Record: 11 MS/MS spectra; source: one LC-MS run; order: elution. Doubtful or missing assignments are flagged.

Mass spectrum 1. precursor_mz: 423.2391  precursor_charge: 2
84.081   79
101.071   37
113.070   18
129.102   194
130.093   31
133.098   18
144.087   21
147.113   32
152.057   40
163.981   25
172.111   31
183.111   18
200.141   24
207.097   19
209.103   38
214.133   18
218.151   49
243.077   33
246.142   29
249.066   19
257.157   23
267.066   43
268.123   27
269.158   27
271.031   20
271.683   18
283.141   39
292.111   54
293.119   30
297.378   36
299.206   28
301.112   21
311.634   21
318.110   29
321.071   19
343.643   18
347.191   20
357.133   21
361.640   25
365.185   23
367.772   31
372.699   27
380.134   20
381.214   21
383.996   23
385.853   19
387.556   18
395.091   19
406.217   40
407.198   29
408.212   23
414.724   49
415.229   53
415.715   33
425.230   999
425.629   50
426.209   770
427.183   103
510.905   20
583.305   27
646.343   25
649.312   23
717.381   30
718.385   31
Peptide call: KAVAEEAK
Reliability: 0.90
Other contenders: n/a
Modifications: none
Order not shown by the fragments: A4-E5
Ion assignments:
147.11,y1 +K
218.15,y2 +A
347.19,y3 +E
646.34,y6 +VAE
717.38,y7 +A
200.14,b2 +KA
299.21,b3 +V
129.10,y1-H2O
183.11,b2-NH3
414.72,prec-NH3++
84.08,imm K-NH3

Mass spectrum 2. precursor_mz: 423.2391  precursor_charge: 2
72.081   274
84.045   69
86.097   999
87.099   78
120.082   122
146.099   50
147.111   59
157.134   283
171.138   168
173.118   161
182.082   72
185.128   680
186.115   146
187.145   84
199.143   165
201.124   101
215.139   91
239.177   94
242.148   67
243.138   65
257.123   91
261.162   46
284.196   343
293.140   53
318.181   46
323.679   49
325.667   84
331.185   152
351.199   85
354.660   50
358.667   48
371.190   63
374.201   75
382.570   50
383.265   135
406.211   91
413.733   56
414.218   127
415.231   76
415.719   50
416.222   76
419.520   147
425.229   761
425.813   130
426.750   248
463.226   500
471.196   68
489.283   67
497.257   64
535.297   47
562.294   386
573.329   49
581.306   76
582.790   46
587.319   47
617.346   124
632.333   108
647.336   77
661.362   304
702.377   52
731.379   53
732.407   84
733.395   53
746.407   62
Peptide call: IAVVGSSGR
Reliability: 0.90
Other contenders: n/a
Modifications: none
Order not shown by the fragments: I1-A2, G5-R9
Ion assignments:
463.23,y5
562.29,y6 +V
661.36,y7 +V
331.19,y7++
185.13,b2 +IA
284.20,b3 +V
383.27,b4 +V
157.13,a2
199.14,internal-VV
72.08,imm V
86.10,imm L/I
87.10,imm L/I M+1

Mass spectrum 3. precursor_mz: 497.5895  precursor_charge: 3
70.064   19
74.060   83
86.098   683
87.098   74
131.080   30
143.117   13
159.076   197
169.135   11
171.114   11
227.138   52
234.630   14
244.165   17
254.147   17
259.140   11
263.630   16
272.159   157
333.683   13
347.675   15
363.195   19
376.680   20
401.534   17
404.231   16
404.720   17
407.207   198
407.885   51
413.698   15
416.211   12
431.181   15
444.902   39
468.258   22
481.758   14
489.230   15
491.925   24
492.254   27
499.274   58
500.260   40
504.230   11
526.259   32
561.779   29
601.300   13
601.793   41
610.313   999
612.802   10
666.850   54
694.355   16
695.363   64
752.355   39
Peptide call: TGLPVRDPEYSTR
Reliability: 0.99
Other contenders: n/a
Modifications: none
Order not shown by the fragments: V5-D7, P8-E9, S11-R13
Ion assignments:
363.20,y3 +STR
526.26,y4 +Y
263.63,y4++
752.36,y6 +PE
376.68,y6++
561.78,y9++ +VRD
407.21,y10+++ +P
666.85,y11++ +L
444.90,y11+++
695.36,y12++ +G
159.08,b2 +TG
272.16,b3 +L
259.14,y2-NH3
601.30,y10-H2O++
601.79,y10-NH3++
254.15,b3-H2O
74.06,a1
131.08,a2
244.17,a3
143.12,internal-GL-CO
171.11,internal-GL
468.26,internal-PVRD
70.06,imm P
86.10,imm L/I

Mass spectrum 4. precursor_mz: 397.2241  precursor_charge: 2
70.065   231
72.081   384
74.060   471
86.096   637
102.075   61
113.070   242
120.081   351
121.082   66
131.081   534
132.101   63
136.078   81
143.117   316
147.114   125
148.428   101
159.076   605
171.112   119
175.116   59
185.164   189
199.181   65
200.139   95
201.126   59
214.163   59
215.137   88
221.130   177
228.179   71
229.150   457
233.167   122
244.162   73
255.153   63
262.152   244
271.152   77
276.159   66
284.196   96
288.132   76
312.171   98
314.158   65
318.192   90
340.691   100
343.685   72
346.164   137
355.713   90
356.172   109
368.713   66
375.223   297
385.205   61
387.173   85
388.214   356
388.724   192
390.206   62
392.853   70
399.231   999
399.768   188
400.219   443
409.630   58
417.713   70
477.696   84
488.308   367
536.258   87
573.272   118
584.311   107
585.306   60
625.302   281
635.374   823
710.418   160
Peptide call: GTFLIDK
Reliability: 0.60
Other contenders: n/a
Ion assignments:
147.11,y1 +K
375.22,y3 +ID
488.31,y4 +L
635.37,y5 +F
318.19,y5++
368.71,y6++ +T
159.08,b2 +GT
288.13,b3-H2O
131.08,a2
388.21,prec-H2O++
74.06,imm T
86.10,imm L/I
120.08,imm F

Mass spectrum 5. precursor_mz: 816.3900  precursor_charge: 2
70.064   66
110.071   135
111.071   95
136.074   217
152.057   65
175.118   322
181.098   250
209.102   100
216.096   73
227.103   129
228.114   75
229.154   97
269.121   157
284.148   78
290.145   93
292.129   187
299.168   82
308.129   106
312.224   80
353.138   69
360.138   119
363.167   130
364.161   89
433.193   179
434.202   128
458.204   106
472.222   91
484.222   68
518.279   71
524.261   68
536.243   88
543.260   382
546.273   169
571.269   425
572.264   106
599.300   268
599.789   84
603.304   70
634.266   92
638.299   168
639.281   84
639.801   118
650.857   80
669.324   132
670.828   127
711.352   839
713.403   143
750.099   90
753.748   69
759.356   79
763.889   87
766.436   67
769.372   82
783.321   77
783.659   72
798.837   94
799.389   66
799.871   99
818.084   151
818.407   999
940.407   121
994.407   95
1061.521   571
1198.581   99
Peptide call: YQAAHPELAAEFER
Reliability: 0.90
Other contenders: n/a
Modifications: none
Order not shown by the fragments: Y1-Q2, P6-E13
Ion assignments:
175.12,y1 +R
1061.52,y9
1198.58,y10 +H
599.79,y10++
670.83,y12++ +AA
292.13,b2 +YQ
363.17,b3 +A
434.20,b4 +A
571.27,b5 +H
818.41,y7-NH3
364.16,internal-HPE
70.06,imm P
110.07,imm H
136.07,imm Y

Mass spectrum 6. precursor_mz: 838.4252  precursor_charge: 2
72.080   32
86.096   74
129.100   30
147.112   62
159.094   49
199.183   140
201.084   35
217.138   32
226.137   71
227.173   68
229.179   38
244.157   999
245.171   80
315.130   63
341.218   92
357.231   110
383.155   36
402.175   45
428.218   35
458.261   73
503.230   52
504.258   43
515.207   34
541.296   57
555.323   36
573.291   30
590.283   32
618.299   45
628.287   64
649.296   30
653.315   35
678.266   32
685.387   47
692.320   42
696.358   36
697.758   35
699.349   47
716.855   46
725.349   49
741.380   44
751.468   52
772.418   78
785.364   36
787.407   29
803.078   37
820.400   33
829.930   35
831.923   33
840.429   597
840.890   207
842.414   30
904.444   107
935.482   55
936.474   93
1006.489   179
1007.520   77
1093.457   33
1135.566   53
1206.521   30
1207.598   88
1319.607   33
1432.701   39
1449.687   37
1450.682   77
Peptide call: LINEAEAYSNDVIPK
Reliability: 0.99
Other contenders: n/a
Modifications: none
Order not shown by the fragments: E4-A5, E6-A7, N10-V12
Ion assignments:
147.11,y1 +K
685.39,y6
772.42,y7 +S
935.48,y8 +Y
1135.57,y10 +EA
1449.69,y13 +NEA
725.35,y13++
227.17,b2 +LI
341.22,b3 +N
541.30,b5 +EA
741.38,b7 +EA
904.44,b8 +Y
1319.61,b12
1432.70,b13 +I
653.32,b6-NH3
199.18,a2
829.93,prec-NH3++
315.13,internal-NEA
72.08,imm V
86.10,imm L/I

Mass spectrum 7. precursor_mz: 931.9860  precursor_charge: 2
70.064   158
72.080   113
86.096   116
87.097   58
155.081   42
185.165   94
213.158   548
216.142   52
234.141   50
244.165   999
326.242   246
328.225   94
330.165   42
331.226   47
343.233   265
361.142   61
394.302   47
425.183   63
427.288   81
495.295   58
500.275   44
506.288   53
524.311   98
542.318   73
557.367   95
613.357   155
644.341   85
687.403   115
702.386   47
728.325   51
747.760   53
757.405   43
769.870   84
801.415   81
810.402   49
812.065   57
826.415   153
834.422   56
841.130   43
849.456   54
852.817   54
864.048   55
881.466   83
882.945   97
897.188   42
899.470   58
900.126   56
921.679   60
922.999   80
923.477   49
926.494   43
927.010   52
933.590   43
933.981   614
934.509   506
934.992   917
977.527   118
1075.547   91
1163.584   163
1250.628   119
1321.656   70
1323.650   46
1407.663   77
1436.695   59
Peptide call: VIITDASGEQYETLVPK
Reliability: 0.99
Other contenders: n/a
Modifications: none
Order not shown by the fragments: V1-I2, Y11-E12, P16-K17
Ion assignments:
244.17,y2 +PK
343.23,y3 +V
557.37,y5 +TL
849.46,y7 +YE
977.53,y8 +Q
1163.58,y10 +GE
1250.63,y11 +S
1321.66,y12 +A
1436.70,y13 +D
213.16,b2 +VI
326.24,b3 +I
427.29,b4 +T
542.32,b5 +D
613.36,b6 +A
757.41,b8 +SG
1407.66,b13
524.31,b5-H2O
185.17,a2
923.00,prec-H2O++
923.48,prec-NH3++
328.23,internal-IIT
330.17,internal-ITD
70.06,imm P
72.08,imm V
86.10,imm L/I

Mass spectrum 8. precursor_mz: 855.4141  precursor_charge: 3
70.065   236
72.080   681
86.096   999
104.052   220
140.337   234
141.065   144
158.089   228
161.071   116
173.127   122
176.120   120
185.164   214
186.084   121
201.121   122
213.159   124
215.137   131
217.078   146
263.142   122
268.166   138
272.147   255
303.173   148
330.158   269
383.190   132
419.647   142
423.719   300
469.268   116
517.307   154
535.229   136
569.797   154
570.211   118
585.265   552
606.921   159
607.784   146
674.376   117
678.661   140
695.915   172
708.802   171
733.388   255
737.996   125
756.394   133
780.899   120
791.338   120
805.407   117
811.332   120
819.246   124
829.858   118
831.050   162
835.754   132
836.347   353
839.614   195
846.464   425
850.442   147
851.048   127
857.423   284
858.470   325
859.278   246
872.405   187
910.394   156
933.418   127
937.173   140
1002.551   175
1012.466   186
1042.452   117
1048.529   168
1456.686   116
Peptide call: NANDGISMAQTAEAGMGVITDTLQR
Reliability: 0.90
Other contenders: n/a
Modifications: none
Order not shown by the fragments: N1-A2, N3-I6, S7-M16, G17-V18, T20-D21, T22-L23, Q24-R25
Ion assignments:
303.17,y2 +QR
517.31,y4 +TL
733.39,y6 +TD
846.46,y7 +I
1002.55,y9 +GV
186.08,b2 +NA
585.27,b6
158.09,a2
72.08,imm V
86.10,imm L/I
104.05,imm M

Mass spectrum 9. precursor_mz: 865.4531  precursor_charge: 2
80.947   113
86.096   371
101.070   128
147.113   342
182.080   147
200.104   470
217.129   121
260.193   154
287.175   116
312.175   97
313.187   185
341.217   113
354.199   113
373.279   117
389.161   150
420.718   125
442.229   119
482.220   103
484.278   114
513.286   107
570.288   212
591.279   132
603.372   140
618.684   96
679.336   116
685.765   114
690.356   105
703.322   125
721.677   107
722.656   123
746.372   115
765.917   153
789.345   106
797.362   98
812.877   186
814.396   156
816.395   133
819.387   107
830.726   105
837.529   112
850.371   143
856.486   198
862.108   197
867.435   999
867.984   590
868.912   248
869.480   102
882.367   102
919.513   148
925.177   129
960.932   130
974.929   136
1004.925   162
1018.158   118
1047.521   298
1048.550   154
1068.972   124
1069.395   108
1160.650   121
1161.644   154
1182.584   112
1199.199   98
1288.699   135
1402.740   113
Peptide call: AQLEQIEDSLTEIIK
Reliability: 0.90
Other contenders: n/a
Modifications: none
Order not shown by the fragments: A1-Q2, I6-L10, T11-E12
Ion assignments:
147.11,y1 +K
260.19,y2 +I
373.28,y3 +I
603.37,y5 +TE
1160.65,y10
1288.70,y11 +Q
765.92,y13++ +LE
200.10,b2 +AQ
313.19,b3 +L
442.23,b4 +E
570.29,b5 +Q
484.28,internal-LEQI
86.10,imm L/I
101.07,imm Q
1161.64,y10 M+1

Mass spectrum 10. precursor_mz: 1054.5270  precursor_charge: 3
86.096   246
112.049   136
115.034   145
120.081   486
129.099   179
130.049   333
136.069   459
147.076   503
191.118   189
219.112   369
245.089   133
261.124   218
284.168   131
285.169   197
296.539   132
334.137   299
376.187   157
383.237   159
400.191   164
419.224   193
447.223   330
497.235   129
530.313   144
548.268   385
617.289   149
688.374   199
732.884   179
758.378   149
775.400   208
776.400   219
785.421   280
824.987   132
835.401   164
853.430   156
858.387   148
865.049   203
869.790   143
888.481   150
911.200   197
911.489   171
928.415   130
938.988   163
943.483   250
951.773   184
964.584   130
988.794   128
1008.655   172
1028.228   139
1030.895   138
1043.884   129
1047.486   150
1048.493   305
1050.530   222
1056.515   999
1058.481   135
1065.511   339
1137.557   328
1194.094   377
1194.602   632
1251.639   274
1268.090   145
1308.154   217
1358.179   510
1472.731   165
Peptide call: FADLTNILFDQAILSEGGQLDDPSAFVHK
Reliability: 0.90
Other contenders: n/a
Modifications: none
Order not shown by the fragments: F1-A2, N6-I7, F9-D22, S24-A25, H28-K29
Ion assignments:
284.17,y2 +HK
383.24,y3 +V
530.31,y4 +F
688.37,y6 +SA
785.42,y7 +P
1137.56,y21++
1194.09,y22++ +L
1358.18,y25++ +TNI
943.48,y26+++ +L
219.11,b2 +FA
334.14,b3 +D
447.22,b4 +L
548.27,b5 +T
775.40,b7 +NI
888.48,b8 +L
758.38,b7-NH3
191.12,a2
419.22,a4
376.19,internal-LFD
86.10,imm L/I
120.08,imm F
1194.60,y22++ M+1

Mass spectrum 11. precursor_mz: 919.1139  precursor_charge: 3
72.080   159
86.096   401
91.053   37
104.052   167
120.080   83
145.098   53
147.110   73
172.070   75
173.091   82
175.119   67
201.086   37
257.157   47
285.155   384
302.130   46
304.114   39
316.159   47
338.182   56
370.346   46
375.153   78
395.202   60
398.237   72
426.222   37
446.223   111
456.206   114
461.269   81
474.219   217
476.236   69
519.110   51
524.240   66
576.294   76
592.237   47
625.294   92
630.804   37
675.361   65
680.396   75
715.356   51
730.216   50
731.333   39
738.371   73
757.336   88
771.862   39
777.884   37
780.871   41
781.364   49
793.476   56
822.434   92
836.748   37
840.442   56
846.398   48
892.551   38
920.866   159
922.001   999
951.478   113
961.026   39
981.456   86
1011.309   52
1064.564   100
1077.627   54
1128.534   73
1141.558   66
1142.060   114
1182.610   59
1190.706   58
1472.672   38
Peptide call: ATSDVPGLVQNFAEMMIEFVDSQVK
Reliability: 0.90
Other contenders: n/a
Modifications: none
Order not shown by the fragments: A1-T2, S3-D4, P6-V9, Q10-M16, S22-V24
Ion assignments:
147.11,y1 +K
461.27,y4 +SQV
576.29,y5 +D
675.36,y6 +V
338.18,y6++
822.43,y7 +F
951.48,y8 +E
476.24,y8++
1064.56,y9 +I
1141.56,y20++
173.09,b2 +AT
375.15,b4 +SD
474.22,b5 +V
840.44,b9
456.21,b5-H2O
145.10,a2
446.22,a5
304.11,internal-TSD
398.24,internal-GLVQ
72.08,imm V
86.10,imm L/I
104.05,imm M
120.08,imm F
1142.06,y20++ M+1

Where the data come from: The sample comes from Methylotuvimicrobium alcaliphilum 20Z. Recorded for this sample: material: cells; medium: Pi medium with methane. The protease here was trypsin. MS instrument: 6550 iFunnel Q-TOF LC/MS.